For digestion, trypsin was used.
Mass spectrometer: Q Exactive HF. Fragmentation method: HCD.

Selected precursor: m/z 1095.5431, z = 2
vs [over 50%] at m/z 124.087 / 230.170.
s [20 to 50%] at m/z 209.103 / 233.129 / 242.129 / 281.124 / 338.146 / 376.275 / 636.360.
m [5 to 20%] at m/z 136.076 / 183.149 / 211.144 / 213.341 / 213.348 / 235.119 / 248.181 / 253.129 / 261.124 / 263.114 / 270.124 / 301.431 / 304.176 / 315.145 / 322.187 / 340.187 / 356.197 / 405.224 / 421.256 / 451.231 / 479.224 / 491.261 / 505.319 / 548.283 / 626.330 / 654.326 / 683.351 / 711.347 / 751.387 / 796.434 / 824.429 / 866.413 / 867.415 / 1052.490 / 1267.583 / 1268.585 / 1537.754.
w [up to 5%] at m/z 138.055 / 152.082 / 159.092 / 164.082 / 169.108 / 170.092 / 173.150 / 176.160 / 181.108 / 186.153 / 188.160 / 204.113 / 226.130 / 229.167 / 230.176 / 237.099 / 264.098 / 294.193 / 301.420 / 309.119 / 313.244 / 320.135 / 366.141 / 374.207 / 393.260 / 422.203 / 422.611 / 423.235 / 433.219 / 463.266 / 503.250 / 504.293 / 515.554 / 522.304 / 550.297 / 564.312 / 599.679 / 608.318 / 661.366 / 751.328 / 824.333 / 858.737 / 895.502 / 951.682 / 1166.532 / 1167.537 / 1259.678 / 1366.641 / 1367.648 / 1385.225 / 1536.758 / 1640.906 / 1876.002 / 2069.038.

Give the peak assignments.
y1 = 376.275; y2 = 505.319; y3 = 636.360; y4 = 751.387; y5 = 866.413; y6 = 1052.490; y7 = 1166.532; y8 = 1267.583; b2 = 261.124; b3 = 374.207; b4 = 503.250; b3-H2O = 356.197; b11-NH3^2 = 654.326; b12-H2O^2 = 711.347; a2 = 233.129; int(PIE) = 340.187; int(HGII) = 421.256; immonium Y = 136.076; immonium W = 159.092; tag ion = 230.170; y7 13C = 1167.537; y8 13C = 1268.585

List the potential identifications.
1. YPIEHGIITNWDDMEK[+229.1629] 99%

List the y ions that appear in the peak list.
y1, y2, y3, y4, y5, y6, y7 and y8.

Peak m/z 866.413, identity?
What appears at m/z 866.413 is y5, namely the last 5 residues (DDMEK), charge 1+.

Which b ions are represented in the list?
b2, b3 and b4.

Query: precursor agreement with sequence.
The mass error is +2.3 ppm, as the calculated m/z is 1095.5406.